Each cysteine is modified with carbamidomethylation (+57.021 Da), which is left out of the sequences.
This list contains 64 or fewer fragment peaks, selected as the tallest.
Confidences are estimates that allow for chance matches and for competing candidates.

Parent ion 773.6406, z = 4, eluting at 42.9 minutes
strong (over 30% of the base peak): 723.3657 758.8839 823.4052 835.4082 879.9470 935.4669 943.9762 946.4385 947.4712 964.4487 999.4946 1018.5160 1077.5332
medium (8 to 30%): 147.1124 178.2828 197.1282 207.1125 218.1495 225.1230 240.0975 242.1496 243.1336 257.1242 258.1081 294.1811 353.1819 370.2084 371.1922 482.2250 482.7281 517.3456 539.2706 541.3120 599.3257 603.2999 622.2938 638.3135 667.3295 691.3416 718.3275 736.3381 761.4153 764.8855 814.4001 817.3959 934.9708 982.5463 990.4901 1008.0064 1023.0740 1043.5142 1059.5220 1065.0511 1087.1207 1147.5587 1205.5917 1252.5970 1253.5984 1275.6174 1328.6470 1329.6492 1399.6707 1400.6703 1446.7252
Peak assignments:
y1	147.1124
internal-EL-H2O	225.1230
b2-H2O	240.0975
internal-LQ	242.1496
internal-EL	243.1336
internal-QQ	257.1242
b2	258.1081
internal-ELQ-H2O	353.1819
internal-LQQ	370.2084
internal-ELQ	371.1922
b9++	482.7281
y4	517.3456
b10++	539.2706
b11++	603.2999
b5	622.2938
y11++	638.3135
b12++	667.3295
b7-H2O	718.3275
y13++	723.3657
b7	736.3381
y14++	758.8839
y6	761.4153
y15-H2O++	814.4001
b8-H2O	817.3959
y15++	823.4052
b8	835.4082
y16++	879.9470
y17-H2O++	934.9708
y17-NH3++	935.4669
y17++	943.9762
b9-H2O	946.4385
y8	947.4712
b9	964.4487
y18-NH3++	999.4946
y18++	1008.0064
y9	1018.5160
b10-H2O	1059.5220
b10	1077.5332
y10	1147.5587
b11	1205.5917
y11	1275.6174
b13	1446.7252
Possible sequences:
- EQVHQGGVELQQLEAGLQEAGEEDTRLK	99%
Modifications: none
Elemental formula: C129H211N39O49
Precursor error: +3.7 ppm
Matched intensity: 81%
Cleavages seen: 18 of 27
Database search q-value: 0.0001
Protein: Kinetochore protein Spc24 (SPC24, Q8NBT2)
Observed mass: 3090.533 Da

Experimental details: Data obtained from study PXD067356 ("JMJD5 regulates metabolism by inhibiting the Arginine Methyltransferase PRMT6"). Organisms in this study: Homo sapiens and Mus musculus. The proteins were cleaved with trypsin. Data were collected with HCD fragmentation on Orbitrap Fusion Lumos.